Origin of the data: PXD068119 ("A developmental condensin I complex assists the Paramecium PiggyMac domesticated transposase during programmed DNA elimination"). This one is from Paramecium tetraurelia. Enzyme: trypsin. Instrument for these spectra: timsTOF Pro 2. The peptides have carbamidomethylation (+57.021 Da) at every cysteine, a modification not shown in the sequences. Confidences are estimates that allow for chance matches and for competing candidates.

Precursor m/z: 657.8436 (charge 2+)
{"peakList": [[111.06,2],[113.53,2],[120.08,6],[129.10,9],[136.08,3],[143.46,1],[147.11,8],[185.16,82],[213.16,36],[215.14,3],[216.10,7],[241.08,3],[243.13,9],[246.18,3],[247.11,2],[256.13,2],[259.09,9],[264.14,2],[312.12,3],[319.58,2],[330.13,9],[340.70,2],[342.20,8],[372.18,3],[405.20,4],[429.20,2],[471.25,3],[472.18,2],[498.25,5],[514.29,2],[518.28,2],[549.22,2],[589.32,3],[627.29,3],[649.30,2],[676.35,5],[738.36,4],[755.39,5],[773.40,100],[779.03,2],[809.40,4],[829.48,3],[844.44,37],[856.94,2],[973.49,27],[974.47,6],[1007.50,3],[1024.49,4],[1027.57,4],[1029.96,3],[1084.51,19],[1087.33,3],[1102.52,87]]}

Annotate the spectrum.
y1 at 147.11, y3 at 405.20, y4 at 518.28, y5 at 589.32, y6 at 676.35, y7 at 773.40, y8 at 844.44, y9 at 973.49, y10 at 1102.52, b2 at 213.16, b3 at 342.20, b4 at 471.25, y1-H2O at 129.10, y7-H2O at 755.39, y10-H2O at 1084.51, a2 at 185.16, int IE-CO at 215.14, int EE-H2O at 241.08, int IE at 243.13, int APS at 256.13, int EE at 259.09, int EEA-H2O at 312.12, int EEA at 330.13, int IEE at 372.18, int PSALE at 498.25, int PSALEE at 627.29

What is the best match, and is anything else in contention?
1. VIEEAPSALEEK 99%

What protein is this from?
Uncharacterized protein (GSPATT00001876001, A0D718), residues 240 to 251.

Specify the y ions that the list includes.
y1, y3, y4, y5, y6, y7, y8, y9 and y10.